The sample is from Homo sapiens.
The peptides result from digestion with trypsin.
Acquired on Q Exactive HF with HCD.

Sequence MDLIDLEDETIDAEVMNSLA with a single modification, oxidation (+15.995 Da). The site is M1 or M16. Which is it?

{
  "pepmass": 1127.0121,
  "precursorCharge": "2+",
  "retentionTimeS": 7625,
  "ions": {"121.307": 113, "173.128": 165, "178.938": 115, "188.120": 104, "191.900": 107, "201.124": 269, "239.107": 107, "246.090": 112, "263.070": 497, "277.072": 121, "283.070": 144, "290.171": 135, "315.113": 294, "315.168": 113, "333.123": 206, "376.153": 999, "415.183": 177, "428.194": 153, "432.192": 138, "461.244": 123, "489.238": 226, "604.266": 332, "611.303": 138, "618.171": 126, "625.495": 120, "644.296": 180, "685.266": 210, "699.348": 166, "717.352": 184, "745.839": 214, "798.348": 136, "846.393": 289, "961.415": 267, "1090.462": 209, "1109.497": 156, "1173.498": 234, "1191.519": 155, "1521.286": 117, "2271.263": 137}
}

Looking at b2 at 263.070, b3 at 376.153 and b5 at 604.266, the match is with M1, not with M16. So it is M1: M(+15.99)DLIDLEDETIDAEVMNSLA.

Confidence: firm
Assignments:
173.13: SL-CO internal
201.12: SL internal
246.09: MN internal
263.07: b2
290.17: y3
315.11: MNS-H2O internal
315.17: NSL internal
333.12: MNS internal
376.15: b3
415.18: DAEV internal
432.19: VMNS internal
461.24: a4
489.24: b4
604.27: b5
717.35: b6
846.39: b7
961.42: b8
1090.46: b9
1173.50: b10-H2O
1191.52: b10